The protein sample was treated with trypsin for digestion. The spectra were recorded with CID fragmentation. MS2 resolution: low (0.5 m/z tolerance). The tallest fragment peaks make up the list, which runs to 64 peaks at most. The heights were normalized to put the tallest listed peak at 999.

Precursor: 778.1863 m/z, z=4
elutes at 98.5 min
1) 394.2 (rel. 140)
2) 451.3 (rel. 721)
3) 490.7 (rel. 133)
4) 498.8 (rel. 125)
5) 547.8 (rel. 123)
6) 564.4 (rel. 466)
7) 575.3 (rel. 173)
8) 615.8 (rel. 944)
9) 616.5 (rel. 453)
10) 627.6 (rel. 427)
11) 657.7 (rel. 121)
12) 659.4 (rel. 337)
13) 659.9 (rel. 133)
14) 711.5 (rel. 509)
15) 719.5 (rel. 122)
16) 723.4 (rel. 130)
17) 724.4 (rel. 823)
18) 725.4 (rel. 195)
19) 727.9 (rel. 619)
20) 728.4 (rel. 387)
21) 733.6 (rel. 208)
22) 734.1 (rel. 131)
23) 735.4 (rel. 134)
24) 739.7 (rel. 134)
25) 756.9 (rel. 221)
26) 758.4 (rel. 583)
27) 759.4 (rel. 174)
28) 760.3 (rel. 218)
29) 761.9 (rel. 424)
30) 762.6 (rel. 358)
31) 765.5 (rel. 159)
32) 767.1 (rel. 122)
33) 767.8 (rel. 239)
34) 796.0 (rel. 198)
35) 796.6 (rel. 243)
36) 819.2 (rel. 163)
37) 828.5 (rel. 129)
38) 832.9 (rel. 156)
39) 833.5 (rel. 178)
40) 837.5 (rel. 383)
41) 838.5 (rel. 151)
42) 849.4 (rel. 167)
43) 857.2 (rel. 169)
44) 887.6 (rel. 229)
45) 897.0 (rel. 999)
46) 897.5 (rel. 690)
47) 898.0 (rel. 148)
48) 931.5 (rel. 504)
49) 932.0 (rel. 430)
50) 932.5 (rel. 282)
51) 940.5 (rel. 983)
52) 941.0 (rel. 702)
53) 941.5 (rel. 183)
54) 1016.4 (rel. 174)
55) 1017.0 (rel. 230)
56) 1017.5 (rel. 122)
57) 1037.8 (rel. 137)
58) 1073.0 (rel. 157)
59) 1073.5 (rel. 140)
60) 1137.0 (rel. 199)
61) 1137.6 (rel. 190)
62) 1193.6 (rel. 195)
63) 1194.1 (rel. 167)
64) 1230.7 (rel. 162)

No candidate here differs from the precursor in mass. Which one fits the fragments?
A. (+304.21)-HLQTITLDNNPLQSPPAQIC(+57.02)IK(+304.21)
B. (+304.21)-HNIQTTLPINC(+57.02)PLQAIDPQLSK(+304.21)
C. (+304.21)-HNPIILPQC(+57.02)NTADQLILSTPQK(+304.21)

Select A ((+304.21)-HLQTITLDNNPLQSPPAQIC(+57.02)IK(+304.21)). Matched b and y ions per candidate: 18 for A, 3 for B and 5 for C.

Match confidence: 99%
Peak assignments: 451.3 [y1] | 564.4 [y2] | 615.8 [y8++] | 659.4 [y9++] | 723.4 [y10++] | 724.4 [y3] | 725.4 [y3 13C] | 727.9 [b10++] | 828.5 [y12++] | 837.5 [y4] | 838.5 [y4 13C] | 897.0 [b13++] | 931.5 [b14-H2O++] | 940.5 [b14++] | 1037.8 [b16++] | 1073.0 [b17++] | 1193.6 [b19++] | 1230.7 [y8]